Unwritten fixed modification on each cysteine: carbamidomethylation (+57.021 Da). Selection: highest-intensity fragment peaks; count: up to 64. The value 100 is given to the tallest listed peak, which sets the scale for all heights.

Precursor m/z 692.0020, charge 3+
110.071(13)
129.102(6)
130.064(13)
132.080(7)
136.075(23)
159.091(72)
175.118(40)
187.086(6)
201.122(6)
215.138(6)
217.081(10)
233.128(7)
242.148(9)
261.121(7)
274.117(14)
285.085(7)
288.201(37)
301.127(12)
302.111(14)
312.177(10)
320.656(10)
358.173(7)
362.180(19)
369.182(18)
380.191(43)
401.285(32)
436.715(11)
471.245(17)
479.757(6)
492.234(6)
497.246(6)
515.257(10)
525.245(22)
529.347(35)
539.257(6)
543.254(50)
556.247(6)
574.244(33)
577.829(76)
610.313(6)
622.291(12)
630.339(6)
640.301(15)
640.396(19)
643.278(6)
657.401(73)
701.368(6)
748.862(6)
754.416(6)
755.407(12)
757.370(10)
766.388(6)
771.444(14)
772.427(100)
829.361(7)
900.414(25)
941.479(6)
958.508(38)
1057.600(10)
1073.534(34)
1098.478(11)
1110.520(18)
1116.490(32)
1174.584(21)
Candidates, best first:
1. EIHYPPYTDWN[+0.9840]QQLLR, probability 98%
Formula: C96H136N24O28
Theoretical neutral mass: 2072.9956 Da
Matched intensity: 78%
Backbone bonds with an ion: 13 of 15
Peak labels: 175.118: y1; 288.201: y2; 401.285: y3; 529.347: y4; 657.401: y5; 772.427: y6; 958.508: y7; 479.757: y7++; 1073.534: y8; 1174.584: y9; 380.191: b3; 543.254: b4; 640.301: b5; 320.656: b5++; 369.182: b6++; 900.414: b7; 1116.490: b9; 755.407: y6-NH3; 941.479: y7-NH3; 471.245: y7-NH3++; 757.370: y12-H2O++; 362.180: b3-H2O; 525.245: b4-H2O; 622.291: b5-H2O; 492.234: b8-H2O++; 1098.478: b9-H2O; 215.138: a2; 515.257: a4; 217.081: int. TD; 233.128: int. YP-CO; 242.148: int. QL; 261.121: int. YP; 274.117: int. DW-CO; 301.127: int. HY; 302.111: int. DW; 358.173: int. YPP; 574.244: int. PPYTD; 110.071: immonium H; 136.075: immonium Y; 159.091: immonium W

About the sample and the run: The sample was taken from Homo sapiens. Proteins were cut into peptides with trypsin. Fragmentation technique: HCD.